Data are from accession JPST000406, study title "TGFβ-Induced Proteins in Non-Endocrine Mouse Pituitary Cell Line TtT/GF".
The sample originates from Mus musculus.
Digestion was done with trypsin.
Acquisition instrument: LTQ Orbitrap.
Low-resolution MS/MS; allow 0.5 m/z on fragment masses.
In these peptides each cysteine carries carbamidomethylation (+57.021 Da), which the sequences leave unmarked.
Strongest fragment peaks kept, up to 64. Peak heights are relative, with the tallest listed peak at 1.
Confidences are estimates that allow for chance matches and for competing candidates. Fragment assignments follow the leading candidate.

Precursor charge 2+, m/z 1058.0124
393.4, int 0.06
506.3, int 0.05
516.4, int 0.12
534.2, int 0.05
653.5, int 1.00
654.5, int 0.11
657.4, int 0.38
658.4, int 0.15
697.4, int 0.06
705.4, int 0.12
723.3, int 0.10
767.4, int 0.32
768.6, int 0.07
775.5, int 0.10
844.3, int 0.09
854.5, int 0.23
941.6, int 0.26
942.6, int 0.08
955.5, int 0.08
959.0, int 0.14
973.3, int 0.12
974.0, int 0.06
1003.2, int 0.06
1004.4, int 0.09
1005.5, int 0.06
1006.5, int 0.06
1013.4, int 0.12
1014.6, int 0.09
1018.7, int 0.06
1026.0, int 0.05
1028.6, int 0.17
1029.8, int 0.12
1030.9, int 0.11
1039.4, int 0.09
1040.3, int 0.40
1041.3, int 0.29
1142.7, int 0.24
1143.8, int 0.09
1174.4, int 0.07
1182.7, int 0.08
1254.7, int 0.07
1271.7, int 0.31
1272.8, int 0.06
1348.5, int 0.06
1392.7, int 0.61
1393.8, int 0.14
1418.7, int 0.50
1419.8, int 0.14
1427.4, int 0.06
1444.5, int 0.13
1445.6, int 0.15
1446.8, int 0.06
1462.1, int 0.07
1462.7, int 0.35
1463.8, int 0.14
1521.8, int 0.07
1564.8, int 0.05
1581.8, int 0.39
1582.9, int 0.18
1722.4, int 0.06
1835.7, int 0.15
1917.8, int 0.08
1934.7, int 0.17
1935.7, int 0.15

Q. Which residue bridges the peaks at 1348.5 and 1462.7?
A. Here the gap is 114.2, a match for asparagine (N) with its residue mass of 114.0.

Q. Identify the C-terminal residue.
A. Arginine, i.e. R.

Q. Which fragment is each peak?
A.
393.4: y(3)+
506.3: a(5)+
516.4: b(5)-H2O+
534.2: b(5)+
653.5: y(5)+
654.5: y(5)+ 13C
697.4: b(6)+
767.4: y(6)+
768.6: y(6)+ 13C
844.3: b(7)+
854.5: y(7)+
941.6: y(8)+
942.6: y(8)+ 13C
955.5: b(8)-H2O+
1028.6: y(9)+
1029.8: y(9)+ 13C
1142.7: y(10)+
1143.8: y(10)+ 13C
1174.4: b(10)+
1254.7: y(11)-NH3+
1271.7: y(11)+
1272.8: y(11)+ 13C
1348.5: b(12)+
1418.7: y(12)+
1419.8: y(12)+ 13C
1444.5: b(13)-H2O+
1445.6: b(13)-NH3+
1462.7: b(13)+
1463.8: b(13)+ 13C
1564.8: y(13)-NH3+
1581.8: y(13)+
1582.9: y(13)+ 13C
1835.7: b(16)+
1917.8: b(17)-NH3+

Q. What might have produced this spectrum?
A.
- VGDYVYFENSSSNPYLVR[+6.0201] - 99%